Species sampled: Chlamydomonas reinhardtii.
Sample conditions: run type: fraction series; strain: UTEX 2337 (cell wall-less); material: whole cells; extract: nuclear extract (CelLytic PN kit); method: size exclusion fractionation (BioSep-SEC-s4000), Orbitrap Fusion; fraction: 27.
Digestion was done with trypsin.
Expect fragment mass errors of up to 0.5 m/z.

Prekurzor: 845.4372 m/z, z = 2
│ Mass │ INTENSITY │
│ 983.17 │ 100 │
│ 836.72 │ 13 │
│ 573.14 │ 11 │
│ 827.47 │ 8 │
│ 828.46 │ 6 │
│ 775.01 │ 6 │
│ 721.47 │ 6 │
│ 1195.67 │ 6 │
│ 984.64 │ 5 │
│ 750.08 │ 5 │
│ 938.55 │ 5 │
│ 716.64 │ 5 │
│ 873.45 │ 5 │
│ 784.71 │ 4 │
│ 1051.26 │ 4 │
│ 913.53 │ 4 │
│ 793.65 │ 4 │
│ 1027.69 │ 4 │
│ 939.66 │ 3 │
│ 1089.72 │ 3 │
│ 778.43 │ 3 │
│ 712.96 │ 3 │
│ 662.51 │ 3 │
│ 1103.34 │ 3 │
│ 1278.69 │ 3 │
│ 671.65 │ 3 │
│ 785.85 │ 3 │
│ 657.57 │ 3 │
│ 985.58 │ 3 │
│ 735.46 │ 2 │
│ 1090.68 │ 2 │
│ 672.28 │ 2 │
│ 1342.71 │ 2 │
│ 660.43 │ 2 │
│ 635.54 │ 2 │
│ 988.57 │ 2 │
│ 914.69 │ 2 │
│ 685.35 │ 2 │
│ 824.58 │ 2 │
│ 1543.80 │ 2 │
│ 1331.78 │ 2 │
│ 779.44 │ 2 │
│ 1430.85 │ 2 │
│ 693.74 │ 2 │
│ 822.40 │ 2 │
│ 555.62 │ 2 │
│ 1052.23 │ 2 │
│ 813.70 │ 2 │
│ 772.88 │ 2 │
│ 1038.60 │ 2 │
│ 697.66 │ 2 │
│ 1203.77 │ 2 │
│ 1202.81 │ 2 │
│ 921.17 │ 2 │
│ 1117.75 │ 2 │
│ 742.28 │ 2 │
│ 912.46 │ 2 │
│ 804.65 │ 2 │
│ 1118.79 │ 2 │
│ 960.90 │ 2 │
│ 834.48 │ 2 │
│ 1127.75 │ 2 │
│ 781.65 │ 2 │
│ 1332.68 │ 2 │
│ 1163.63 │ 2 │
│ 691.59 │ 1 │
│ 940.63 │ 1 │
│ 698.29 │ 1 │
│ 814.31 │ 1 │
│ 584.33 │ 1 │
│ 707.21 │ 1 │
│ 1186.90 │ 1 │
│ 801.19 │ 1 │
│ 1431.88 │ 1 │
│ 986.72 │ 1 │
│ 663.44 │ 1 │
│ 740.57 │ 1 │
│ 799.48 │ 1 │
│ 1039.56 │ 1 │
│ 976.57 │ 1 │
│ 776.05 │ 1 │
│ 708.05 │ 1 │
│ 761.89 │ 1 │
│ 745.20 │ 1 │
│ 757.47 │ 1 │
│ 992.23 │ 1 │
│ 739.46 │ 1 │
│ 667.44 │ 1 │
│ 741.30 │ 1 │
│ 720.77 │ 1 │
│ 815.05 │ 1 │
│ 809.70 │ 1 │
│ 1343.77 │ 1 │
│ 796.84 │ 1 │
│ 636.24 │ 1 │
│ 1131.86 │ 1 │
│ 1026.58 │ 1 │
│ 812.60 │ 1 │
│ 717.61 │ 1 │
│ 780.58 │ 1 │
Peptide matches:
1. EESAALTDSVRGDVIK (90%)
Modifications: none | Elemental formula: C70H120N20O28 | Matched intensity: 12% | Bonds covered: 4 of 15 | Protein's organism: Chlamydomonas reinhardtii | Stretches of unproven order: S3-L6, S9-K16
Annotated peaks: parent-H2O++ (836.72); a6 (573.14); y14++ (716.64); y8 (873.45); y10 (1089.72); y10 isotope (1090.68); y9 (988.57)